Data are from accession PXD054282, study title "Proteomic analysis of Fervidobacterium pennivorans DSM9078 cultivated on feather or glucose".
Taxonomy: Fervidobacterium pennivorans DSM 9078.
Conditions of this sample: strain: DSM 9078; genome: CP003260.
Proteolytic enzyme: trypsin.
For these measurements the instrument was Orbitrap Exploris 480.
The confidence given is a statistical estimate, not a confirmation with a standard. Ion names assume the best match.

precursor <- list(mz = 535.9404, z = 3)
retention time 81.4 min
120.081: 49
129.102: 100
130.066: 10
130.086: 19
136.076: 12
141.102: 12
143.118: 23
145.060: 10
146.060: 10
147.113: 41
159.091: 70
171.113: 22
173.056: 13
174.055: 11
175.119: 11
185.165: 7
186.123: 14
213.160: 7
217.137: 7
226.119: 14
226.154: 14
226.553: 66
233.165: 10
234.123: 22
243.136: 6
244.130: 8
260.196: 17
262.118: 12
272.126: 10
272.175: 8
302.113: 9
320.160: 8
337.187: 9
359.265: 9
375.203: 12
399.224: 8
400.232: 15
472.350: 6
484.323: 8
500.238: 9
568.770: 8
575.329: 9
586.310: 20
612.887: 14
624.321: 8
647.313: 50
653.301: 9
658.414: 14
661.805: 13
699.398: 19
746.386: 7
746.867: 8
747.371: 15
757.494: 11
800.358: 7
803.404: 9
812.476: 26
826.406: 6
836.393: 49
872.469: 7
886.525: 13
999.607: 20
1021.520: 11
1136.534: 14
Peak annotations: 147.11 -> y1 | 337.19 -> y2 | 624.32 -> y4 | 836.39 -> y6 | 1021.52 -> y8 | 1136.53 -> y9 | 568.77 -> y9^2 | 661.81 -> y10^2 | 746.87 -> y12^2 | 171.11 -> b2 | 129.10 -> y1-H2O | 130.09 -> y1-NH3 | 320.16 -> y2-NH3 | 653.30 -> y10-NH3^2 | 143.12 -> a2 | 803.40 -> p^2 | 159.09 -> imm(W)
Putative peptide: IGLWDGKPDTWW(+3.99)K (45%); else LGLWDGKPDTWW(+3.99)K (45%)
Leucine and isoleucine cannot be told apart here.
Neutral mass: 1604.799 Da